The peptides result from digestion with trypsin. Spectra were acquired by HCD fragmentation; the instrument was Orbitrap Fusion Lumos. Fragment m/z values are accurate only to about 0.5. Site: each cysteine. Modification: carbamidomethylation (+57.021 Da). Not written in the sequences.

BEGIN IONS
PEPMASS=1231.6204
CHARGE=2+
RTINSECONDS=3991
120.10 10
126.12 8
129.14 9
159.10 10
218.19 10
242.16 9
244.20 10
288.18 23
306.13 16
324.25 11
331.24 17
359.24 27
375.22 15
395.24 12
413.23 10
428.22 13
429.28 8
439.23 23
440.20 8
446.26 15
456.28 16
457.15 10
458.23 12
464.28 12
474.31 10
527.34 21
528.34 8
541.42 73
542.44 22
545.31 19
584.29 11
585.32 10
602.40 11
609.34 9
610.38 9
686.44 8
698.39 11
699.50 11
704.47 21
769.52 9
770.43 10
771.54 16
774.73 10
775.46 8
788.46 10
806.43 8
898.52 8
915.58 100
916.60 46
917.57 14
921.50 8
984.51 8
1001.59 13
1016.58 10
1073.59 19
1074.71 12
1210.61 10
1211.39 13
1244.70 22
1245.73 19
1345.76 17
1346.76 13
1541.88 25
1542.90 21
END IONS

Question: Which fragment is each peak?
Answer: y2 +AK 218.19; y3 +L 331.24; y5 +PL 541.42; y6 +Y 704.47; y8 +PN 915.58; y9 +T 1016.58; y10 +G 1073.59; y12 +GN 1244.70; y13 +T 1345.76; y15 +PV 1541.88; y15(2+) 771.54; b3 +GFT 306.13; b5 +AS 464.28; b8 +VGW 806.43; b9 +D 921.50; y1-H2O 129.14; y6-H2O 686.44; y8-NH3 898.52; b3-H2O 288.18; b4-H2O 359.24; b5-H2O 446.26; b6-H2O 545.31; b7-H2O 602.40; b8-H2O 788.46; imm(F) 120.10; imm(W) 159.10; y5 isotope 542.44; y8 isotope 916.60; y10 isotope 1074.71; y12 isotope 1245.73; y13 isotope 1346.76; y15 isotope 1542.90

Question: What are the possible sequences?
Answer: GFTASVGWDPVTGNGTPNYPLLAK (99%)

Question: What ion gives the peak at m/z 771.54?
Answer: The m/z 771.54 peak is y15(2+), meaning the last 15 residues (PVTGNGTPNYPLLAK), charge 2+.

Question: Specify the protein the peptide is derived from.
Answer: Tripeptidyl-peptidase 1 (A0A913XXA2), residues 539 to 562.